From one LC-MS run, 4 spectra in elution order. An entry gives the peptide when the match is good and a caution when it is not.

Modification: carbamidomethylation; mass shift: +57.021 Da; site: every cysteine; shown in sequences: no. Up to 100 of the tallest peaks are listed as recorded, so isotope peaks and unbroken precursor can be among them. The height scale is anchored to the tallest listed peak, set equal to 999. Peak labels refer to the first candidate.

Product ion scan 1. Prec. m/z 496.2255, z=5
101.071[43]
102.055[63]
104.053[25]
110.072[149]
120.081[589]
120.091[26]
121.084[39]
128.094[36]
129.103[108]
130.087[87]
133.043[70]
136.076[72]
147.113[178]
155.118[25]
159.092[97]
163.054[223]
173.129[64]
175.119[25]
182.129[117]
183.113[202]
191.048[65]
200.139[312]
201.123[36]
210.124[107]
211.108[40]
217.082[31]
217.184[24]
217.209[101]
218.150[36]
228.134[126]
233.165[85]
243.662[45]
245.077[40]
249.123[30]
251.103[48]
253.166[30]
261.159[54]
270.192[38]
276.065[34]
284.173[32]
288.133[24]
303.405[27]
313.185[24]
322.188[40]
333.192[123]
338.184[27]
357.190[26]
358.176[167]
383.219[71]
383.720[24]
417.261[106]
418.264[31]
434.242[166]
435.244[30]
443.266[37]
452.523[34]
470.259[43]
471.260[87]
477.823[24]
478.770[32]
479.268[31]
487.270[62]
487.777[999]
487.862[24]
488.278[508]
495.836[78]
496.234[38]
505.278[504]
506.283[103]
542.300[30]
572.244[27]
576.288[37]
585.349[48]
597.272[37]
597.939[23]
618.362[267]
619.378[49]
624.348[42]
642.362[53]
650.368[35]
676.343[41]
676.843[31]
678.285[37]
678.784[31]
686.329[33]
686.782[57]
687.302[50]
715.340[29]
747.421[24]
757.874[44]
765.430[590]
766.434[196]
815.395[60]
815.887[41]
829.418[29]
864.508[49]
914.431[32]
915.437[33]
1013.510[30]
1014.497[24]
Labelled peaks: y1 +K at 147.11 | y2 +A at 218.15 | b2 +LR at 270.19 | b3 +F at 417.26 | b5 +PA at 585.35 | b7 +ED at 829.42 | b9(2+) +E(ca)F at 572.24 | b11(2+) +PD at 678.29 | y1-H2O at 129.10 | y1-NH3 at 130.09 | y2-H2O at 200.14 | y2-NH3 at 201.12 | b2-NH3 at 253.17 | b5-H2O(2+) at 284.17 | E immonium at 102.06 | M immonium at 104.05 | H immonium at 110.07 | F immonium at 120.08 | F immonium isotope at 121.08 | b3 isotope at 418.26 | b11(2+) isotope at 678.78
Proposed sequence: LRFPAEDEFPDLSAHNNHMAK + a calcium ion in place of two protons (+37.947 Da) (site open)
Match confidence: about even
Also possible: none found
Measured neutral mass: 2476.091 Da

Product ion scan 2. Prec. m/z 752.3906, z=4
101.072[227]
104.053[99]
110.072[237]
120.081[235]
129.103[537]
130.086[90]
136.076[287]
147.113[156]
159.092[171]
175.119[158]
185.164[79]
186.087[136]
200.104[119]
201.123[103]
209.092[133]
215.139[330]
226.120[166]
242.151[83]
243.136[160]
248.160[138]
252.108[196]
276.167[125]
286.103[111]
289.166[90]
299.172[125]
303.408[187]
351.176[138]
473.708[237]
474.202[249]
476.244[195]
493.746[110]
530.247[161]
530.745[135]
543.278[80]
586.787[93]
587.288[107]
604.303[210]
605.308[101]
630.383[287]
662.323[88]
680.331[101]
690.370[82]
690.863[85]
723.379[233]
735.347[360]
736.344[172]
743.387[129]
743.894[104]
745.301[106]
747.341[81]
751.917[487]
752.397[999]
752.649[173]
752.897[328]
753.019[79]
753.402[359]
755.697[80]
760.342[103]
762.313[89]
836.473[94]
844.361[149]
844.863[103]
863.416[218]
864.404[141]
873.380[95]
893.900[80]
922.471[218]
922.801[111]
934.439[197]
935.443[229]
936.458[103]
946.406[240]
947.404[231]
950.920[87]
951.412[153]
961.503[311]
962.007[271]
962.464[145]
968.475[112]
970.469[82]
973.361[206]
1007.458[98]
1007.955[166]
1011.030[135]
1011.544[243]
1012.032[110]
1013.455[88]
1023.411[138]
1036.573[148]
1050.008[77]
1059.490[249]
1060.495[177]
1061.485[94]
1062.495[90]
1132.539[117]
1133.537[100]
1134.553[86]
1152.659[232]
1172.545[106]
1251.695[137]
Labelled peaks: y1 +K at 147.11 | y2 +T at 248.16 | y6 at 630.38 | y12(2+) at 690.86 | y17(2+) at 961.50 | y18(2+) +V at 1011.03 | b6 at 745.30 | b7 +K at 873.38 | b8(2+) +L at 493.75 | b9(2+) +V at 543.28 | b10(2+) +S at 586.79 | b19(2+) at 1132.54 | y1-H2O at 129.10 | y1-NH3 at 130.09 | b2-NH3 at 226.12 | b8-H2O at 968.48 | b18-NH3(2+) at 1059.49 | Q immonium at 101.07 | H immonium at 110.07 | b10(2+) isotope at 587.29 | y17(2+) isotope at 962.01
Proposed sequence: NKDEEEKLVSNNILHN(deam)QQELPTALTK
Match confidence: less likely
Also possible: NKDEEEKLVSNN(deam)ILHNQQELPTALTK (less likely); NKDEEEKLVSN(deam)NILHNQQELPTALTK (less likely); NKDEEEKLVSNNILHNQ(deam)QELPTALTK (less likely)
The peaks do not settle the modification site.
Measured neutral mass: 3005.533 Da

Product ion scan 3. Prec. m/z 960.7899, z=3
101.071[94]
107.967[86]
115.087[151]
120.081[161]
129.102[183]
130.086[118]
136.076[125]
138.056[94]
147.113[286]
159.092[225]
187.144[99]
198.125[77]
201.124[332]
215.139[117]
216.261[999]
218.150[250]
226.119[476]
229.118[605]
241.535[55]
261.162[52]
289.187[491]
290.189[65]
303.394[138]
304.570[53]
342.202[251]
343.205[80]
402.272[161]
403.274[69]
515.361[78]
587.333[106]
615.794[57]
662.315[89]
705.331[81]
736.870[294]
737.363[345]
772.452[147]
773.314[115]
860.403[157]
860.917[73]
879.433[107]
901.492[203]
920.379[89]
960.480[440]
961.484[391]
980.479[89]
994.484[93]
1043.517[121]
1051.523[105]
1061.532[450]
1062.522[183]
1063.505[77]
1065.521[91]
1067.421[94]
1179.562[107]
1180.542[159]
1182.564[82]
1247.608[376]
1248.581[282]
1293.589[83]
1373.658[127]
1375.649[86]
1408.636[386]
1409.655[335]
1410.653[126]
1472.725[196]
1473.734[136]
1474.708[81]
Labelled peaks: y1 +K at 147.11 | y9 at 1180.54 | y10 +L at 1293.59 | y11 +D at 1408.64 | y24(2+) at 1375.65 | b2 +EV at 229.12 | b3 +L at 342.20 | b9 at 980.48 | b10 +A at 1051.52 | b11 +M at 1182.56 | y1-H2O at 129.10 | y1-NH3 at 130.09 | a2 at 201.12 | Q immonium at 101.07 | F immonium at 120.08 | W immonium at 159.09 | b3 isotope at 343.21
Proposed sequence: EVLEDLSPPAMAAFDLACSQCQLWK with an M+1 precursor
Match confidence: more likely than not
Also possible: none found
Measured neutral mass: 2879.348 Da (M+1 peak)

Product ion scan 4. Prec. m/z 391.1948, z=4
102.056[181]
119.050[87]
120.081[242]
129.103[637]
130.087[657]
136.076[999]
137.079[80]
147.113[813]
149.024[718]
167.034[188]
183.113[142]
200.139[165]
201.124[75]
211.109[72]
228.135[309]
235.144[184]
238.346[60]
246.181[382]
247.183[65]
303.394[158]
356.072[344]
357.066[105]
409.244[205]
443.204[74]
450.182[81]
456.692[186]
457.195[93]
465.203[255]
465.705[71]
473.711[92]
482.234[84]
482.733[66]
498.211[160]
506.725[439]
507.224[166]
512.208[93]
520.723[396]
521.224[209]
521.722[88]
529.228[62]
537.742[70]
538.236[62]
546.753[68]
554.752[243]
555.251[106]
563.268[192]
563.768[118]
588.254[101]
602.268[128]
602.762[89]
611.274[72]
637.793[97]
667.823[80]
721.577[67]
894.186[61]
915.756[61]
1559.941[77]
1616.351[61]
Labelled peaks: y1 +K at 147.11 | y2 +V at 246.18 | y3 +Y at 409.24 | y8(2+) at 546.75 | y9(2+) +E at 611.27 | y10(2+) +L at 667.82 | b2 +LN at 228.14 | y1-H2O at 129.10 | y1-NH3 at 130.09 | y8-H2O(2+) at 537.74 | y8-NH3(2+) at 538.24 | y9-H2O(2+) at 602.27 | y9-NH3(2+) at 602.76 | b2-NH3 at 211.11 | a2 at 200.14 | E immonium at 102.06 | F immonium at 120.08 | Y immonium at 136.08 | Y immonium isotope at 137.08 | y2 isotope at 247.18
Proposed sequence: LNLEEFQQLYVK, carrying a calcium ion in place of two protons (+37.947 Da) at an undetermined site
Match confidence: highly likely
Also possible: none found
Protein match: Visinin-like protein 1 (VSNL1, P62760)
Measured neutral mass: 1560.750 Da

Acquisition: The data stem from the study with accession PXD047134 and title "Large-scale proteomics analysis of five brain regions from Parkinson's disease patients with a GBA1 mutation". The sample was obtained from Homo sapiens. The sample: material: brain tissue; clinical group: idiopathic Parkinson's disease. Cleavage enzyme: trypsin. Instrument: Q Exactive HF; fragmentation: HCD.